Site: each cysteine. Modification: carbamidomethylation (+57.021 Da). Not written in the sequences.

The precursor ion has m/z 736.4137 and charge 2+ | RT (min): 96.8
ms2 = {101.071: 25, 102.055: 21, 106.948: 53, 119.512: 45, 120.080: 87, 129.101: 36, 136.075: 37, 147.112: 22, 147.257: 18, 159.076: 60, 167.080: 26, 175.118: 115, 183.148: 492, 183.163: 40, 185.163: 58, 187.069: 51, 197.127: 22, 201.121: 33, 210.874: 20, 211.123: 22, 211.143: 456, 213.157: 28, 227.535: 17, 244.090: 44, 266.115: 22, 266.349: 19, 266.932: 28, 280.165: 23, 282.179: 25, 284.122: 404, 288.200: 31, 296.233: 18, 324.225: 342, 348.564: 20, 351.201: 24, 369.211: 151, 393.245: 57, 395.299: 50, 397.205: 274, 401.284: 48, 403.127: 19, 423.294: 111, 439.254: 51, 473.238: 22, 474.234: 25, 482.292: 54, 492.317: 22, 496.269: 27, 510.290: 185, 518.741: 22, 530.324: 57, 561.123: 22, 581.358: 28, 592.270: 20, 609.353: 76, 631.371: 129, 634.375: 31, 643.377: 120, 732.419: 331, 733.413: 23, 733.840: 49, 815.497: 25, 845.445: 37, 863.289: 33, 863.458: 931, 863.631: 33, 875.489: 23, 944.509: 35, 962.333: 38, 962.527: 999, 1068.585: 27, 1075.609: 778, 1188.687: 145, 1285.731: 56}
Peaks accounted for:
* 175.118 = y1+ +R
* 288.200 = y2+ +L
* 401.284 = y3+ +I
* 530.324 = y4+ +E
* 631.371 = y5+ +T
* 732.419 = y6+ +T
* 863.458 = y7+ +M
* 962.527 = y8+ +V
* 1075.609 = y9+ +L
* 1188.687 = y10+ +I
* 643.377 = y11++ +P
* 187.069 = b2+ +DA
* 284.122 = b3+ +P
* 397.205 = b4+ +I
* 510.290 = b5+ +L
* 609.353 = b6+ +V
* 845.445 = y7-H2O+
* 944.509 = y8-H2O+
* 634.375 = y11-H2O++
* 266.115 = b3-H2O+
* 159.076 = a2+
* 369.211 = a4+
* 482.292 = a5+
* 581.358 = a6+
* 183.148 = internal-PI-CO
* 185.163 = internal-LV-CO
* 211.143 = internal-PI
* 213.157 = internal-LV
* 282.179 = internal-API
* 324.225 = internal-PIL
* 423.294 = internal-PILV
* 102.055 = imm. E
Sequence: DAPILVMTTEILR (99%)
Calculated mass: 1470.8116 Da | Error: +0.8 ppm | Matched intensity: 83%

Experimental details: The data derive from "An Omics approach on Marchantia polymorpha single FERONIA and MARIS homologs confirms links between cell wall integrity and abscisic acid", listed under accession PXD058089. The sample derives from Marchantia polymorpha. The sample: run type: fraction series; material: thallus with rhizoids; pooled conditions: Tak-1, Tak-2, Mpfer-1, Mpmri-1; extract: strong cation exchange fractionation; fraction: SCX fraction 5. Enzymatic digestion was performed using trypsin. The spectra come from Q Exactive Plus, and fragmentation was by HCD.